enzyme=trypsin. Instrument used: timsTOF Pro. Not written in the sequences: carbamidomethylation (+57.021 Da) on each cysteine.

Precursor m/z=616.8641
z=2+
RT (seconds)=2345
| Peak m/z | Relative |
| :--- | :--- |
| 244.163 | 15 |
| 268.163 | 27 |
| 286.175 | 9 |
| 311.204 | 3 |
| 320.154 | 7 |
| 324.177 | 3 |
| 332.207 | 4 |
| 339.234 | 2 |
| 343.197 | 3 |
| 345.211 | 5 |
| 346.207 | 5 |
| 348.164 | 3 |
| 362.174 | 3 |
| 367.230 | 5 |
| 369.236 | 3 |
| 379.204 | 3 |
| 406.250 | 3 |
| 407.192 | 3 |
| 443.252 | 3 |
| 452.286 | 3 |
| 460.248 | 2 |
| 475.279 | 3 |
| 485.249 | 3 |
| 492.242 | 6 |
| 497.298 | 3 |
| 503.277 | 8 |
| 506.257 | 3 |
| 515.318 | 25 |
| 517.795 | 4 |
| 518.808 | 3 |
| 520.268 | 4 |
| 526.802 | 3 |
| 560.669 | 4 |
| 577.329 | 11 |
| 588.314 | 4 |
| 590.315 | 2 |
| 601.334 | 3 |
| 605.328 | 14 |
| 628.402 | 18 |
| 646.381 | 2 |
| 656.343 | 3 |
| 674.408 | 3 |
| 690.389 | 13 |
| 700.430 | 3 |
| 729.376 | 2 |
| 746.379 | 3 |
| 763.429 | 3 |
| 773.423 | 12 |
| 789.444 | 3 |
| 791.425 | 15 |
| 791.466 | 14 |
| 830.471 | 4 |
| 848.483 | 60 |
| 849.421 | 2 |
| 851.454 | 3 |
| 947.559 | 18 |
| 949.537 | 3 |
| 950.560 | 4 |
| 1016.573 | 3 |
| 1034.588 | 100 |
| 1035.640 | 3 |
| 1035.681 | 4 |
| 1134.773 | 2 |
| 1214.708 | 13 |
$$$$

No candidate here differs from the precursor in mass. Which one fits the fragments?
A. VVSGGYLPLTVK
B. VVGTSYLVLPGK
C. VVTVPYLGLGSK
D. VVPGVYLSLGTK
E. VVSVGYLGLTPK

The peptide is VVSVGYLGLTPK (E).

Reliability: 0.99
Matched peaks: 244.163 y2+ | 345.211 y3+ | 515.318 y5+ | 628.402 y6+ | 791.466 y7+ | 848.483 y8+ | 947.559 y9+ | 1034.588 y10+ | 517.795 y10++ | 286.175 b3+ | 605.328 b6+ | 830.471 y8-H2O+ | 1016.573 y10-H2O+ | 268.163 b3-H2O+ | 367.230 b4-H2O+ | 577.329 a6+ | 343.197 int VSVG | 407.192 int SVGY